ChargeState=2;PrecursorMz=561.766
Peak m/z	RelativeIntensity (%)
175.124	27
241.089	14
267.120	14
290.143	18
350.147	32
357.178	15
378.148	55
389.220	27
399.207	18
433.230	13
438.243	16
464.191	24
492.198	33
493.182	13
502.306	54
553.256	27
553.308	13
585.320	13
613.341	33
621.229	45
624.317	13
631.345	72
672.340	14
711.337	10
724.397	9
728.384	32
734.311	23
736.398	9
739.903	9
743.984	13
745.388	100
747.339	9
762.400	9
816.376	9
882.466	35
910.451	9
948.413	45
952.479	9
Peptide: (pyro)-QEHNELVDR (confidence 0.99)
PTMs: cyclisation to pyroglutamate on the N-terminus
Elemental formula: C46H71N15O18
Calculated mass: 1121.5102 Da
Intensity explained: 78%
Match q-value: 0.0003
Protein: EF-hand domain-containing protein (LOC103649588, A0A804MXZ4)
Protein positions: 396-404
Organism: Zea mays
Observed mass: 1121.517 Da
Interpreted peaks: {"175.124": "y(1)", "241.089": "b(2)", "290.143": "y(2)", "350.147": "a(3)", "357.178": "internal-NEL", "378.148": "b(3)", "389.220": "y(3)", "433.230": "y(7)-NH3 2+", "464.191": "a(4)", "492.198": "b(4)", "502.306": "y(4)", "553.256": "prec-NH3 2+", "613.341": "y(5)-H2O", "621.229": "b(5)", "631.345": "y(5)", "728.384": "y(6)-NH3", "734.311": "b(6)", "745.388": "y(6)", "816.376": "b(7)-NH3", "882.466": "y(7)", "948.413": "b(8)"}

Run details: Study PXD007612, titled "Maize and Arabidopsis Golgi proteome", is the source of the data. The study's record names Arabidopsis thaliana and Zea mays. Digest: trypsin. MS/MS acquired on TripleTOF 5600.